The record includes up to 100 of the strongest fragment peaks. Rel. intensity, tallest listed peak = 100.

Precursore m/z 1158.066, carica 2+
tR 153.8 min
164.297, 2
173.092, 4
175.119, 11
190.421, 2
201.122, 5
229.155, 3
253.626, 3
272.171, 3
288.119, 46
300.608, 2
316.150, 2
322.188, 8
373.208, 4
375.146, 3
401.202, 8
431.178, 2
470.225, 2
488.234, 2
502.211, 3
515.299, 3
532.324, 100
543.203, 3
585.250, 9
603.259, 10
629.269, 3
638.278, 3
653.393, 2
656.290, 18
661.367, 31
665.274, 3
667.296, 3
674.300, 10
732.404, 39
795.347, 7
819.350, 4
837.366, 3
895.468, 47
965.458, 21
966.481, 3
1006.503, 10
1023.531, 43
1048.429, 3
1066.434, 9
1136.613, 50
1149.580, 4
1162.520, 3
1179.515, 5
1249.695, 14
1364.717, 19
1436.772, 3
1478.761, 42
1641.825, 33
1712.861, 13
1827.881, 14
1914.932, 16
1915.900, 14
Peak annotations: 175.12 = y1 +R, 322.19 = y2 +F, 532.32 = y4 +PI, 661.37 = y5 +E, 732.40 = y6 +A, 895.47 = y7 +Y, 1023.53 = y8 +Q, 1136.61 = y9 +L, 1249.70 = y10 +I, 1364.72 = y11 +D, 1478.76 = y12 +N, 1641.83 = y13 +Y, 1712.86 = y14 +A, 1827.88 = y15 +D, 1914.93 = y16 +S, 173.09 = b2 +TA, 288.12 = b3 +D, 401.20 = b4 +L, 488.23 = b5 +S, 603.26 = b6 +D, 674.30 = b7 +A, 837.37 = b8 +Y, 1066.43 = b10 +ND, 1179.52 = b11 +I, 515.30 = y4-NH3, 1006.50 = y8-NH3, 470.23 = b5-H2O, 585.25 = b6-H2O, 656.29 = b7-H2O, 819.35 = b8-H2O, 1048.43 = b10-H2O, 373.21 = a4, 201.12 = internal LS, 316.15 = internal DLS, 431.18 = internal DLSD
Candidates:
#1 TADLSDAYNDILQYAEPIFR | 0.99
Molecular formula: C104H155N25O35; Calculated monoisotopic mass: 2314.1117 Da; Share of listed intensity explained: 87%; Backbone bonds with an ion: 17 of 19; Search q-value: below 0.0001; Protein: 4-hydroxy-4-methyl-2-oxoglutarate aldolase (NEMVEDRAFT_v1g131218, A7STJ3); Protein positions: 5-24; Taxon: Nematostella vectensis; Observed mass: 2314.117 Da; Residues whose order the peaks leave open: T1-A2, P17-I18

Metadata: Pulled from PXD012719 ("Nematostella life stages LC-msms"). Sample source (organism): Nematostella vectensis. Enzymatic digestion was performed using trypsin. MS/MS on Q Exactive, fragmentation by HCD.